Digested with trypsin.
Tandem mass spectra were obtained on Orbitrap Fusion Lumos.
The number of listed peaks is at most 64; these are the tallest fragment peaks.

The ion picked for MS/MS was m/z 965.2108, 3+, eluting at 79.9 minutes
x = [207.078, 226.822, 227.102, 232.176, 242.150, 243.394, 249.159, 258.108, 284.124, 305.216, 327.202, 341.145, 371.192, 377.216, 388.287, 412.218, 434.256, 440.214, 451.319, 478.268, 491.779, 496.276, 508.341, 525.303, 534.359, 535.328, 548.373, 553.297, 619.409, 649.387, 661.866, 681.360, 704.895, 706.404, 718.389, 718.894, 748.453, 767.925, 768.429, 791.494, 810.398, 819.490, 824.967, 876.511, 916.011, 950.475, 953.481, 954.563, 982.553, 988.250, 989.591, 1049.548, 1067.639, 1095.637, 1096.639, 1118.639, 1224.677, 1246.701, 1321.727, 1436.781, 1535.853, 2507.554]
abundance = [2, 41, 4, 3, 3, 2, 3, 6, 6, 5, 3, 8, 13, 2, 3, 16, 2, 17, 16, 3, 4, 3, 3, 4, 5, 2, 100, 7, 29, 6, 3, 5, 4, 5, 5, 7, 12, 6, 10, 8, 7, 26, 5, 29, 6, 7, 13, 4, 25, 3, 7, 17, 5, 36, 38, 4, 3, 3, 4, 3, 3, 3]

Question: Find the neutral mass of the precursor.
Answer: By the relation M = (m/z − 1.00728) × 3, M is 2892.611 Da.

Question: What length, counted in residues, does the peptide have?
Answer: 22 amino acid residues.

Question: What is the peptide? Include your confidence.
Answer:
1. TK[+304.2071]DGIYLPEGGVIQEIGAEAPK[+304.2071] | 99%

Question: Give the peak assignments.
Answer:
int(PE): 227.102
int(IQ): 242.150
int(QE): 258.108
int(PEG): 284.124
tag ion: 305.216
int(GGVI): 327.202
int(PEGG): 341.145
int(IQE): 371.192
int(PEGGV): 440.214
y1: 451.319
b6++: 491.779
b2: 534.359
y2: 548.373
int(PEGGVI): 553.297
y3: 619.409
b3: 649.387
b10-NH3++: 681.360
b4: 706.404
b11++: 718.389
b11++ iso1: 718.894
y4: 748.453
b12++: 767.925
b12++ iso1: 768.429
a5: 791.494
b5: 819.490
y6: 876.511
a6: 954.563
b6: 982.553
y7: 989.591
a7: 1067.639
b7: 1095.637
b7 iso1: 1096.639
y8: 1118.639
y9: 1246.701
b9: 1321.727

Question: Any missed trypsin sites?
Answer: No cut occurred after K2, so the count is 1.

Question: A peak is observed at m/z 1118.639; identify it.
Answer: Peak at m/z 1118.639, assigned y8: the last 8 residues (EIGAEAPK), charge 1+.